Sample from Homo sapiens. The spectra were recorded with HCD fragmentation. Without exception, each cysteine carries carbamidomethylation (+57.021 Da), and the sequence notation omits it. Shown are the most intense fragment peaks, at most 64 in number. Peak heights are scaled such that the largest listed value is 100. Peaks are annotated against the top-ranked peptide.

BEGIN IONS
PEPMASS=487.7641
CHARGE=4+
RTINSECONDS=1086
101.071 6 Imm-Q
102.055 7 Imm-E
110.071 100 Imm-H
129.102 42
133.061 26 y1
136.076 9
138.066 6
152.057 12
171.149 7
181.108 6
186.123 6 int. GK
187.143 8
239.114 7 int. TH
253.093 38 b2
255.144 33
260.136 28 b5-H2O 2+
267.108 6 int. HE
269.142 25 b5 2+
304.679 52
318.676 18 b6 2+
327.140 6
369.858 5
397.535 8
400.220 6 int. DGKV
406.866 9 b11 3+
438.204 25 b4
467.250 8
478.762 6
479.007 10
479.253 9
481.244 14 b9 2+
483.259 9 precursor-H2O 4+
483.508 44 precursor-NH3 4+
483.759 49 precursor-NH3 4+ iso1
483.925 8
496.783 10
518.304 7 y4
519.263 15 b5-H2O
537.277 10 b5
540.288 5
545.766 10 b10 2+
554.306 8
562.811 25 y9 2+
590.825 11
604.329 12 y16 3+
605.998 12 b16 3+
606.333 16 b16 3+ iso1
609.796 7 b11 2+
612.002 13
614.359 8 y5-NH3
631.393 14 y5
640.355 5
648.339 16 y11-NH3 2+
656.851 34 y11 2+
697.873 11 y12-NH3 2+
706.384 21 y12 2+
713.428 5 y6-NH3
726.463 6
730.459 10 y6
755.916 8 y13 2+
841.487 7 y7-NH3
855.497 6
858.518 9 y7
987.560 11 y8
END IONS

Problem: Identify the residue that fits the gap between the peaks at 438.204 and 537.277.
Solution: The residue matching the gap of 99.073 is valine (V), residue mass 99.068.

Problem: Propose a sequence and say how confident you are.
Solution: HDGKVVSTHEQVLRTKN [99%]

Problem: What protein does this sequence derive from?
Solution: Keratin, type I cytoskeletal 14 (KRT14, P02533), residues 456 to 472.

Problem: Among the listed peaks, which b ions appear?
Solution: b2, b4, b5, b6, b9, b10, b11 and b16.